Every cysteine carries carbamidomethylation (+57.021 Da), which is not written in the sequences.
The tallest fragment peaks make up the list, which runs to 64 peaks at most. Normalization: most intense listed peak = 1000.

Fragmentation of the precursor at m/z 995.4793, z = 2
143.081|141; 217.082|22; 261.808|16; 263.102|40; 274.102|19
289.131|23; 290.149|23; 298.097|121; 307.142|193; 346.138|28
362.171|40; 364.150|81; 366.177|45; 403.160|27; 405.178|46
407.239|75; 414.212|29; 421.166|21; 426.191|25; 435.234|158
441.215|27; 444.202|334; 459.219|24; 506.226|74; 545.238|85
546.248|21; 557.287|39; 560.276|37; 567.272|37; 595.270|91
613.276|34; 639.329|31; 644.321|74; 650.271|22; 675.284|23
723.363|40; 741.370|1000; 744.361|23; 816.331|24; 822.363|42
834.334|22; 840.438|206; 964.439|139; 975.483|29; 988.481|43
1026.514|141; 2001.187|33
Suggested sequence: [+43.0058]-VFDTGSSNLWVPSIHCK
Reliability: very high
Modified residues: carbamylation on the N-terminus | Theoretical neutral mass: 1988.9414 Da | Share of listed intensity explained: 81% | Backbone bonds with an ion: 12 of 16 | Protein: Cathepsin D (CTSD, P07339) | Residues: 95-111 | Observed mass: 1988.944 Da | Order not fixed by the main ion series: G5-S6, S7-L9, C16-K17
Assignments: 143.081 is b1, 217.082 is internal DT, 263.102 is internal FD, 274.102 is internal DTG, 289.131 is y2-H2O, 290.149 is b2, 298.097 is internal HC, 307.142 is y2, 346.138 is internal GSSN, 364.150 is internal FDT, 405.178 is b3, 414.212 is internal NLW, 426.191 is y3-H2O, 435.234 is internal PSIH, 444.202 is y3, 506.226 is b4, 545.238 is b5-H2O, 557.287 is y4, 644.321 is y5, 650.271 is b6, 723.363 is y6-H2O, 741.370 is y6, 834.334 is b8-NH3, 840.438 is y7, 964.439 is b9, 1026.514 is y8

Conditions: Sample: Homo sapiens. Experimental condition: material: lung tissue; clinical group: lung squamous cell carcinoma tumor; method: label-free LC-MS/MS, Q Exactive, basic reversed-phase fractionation; fraction: bRPLC fraction 12. These are HCD spectra.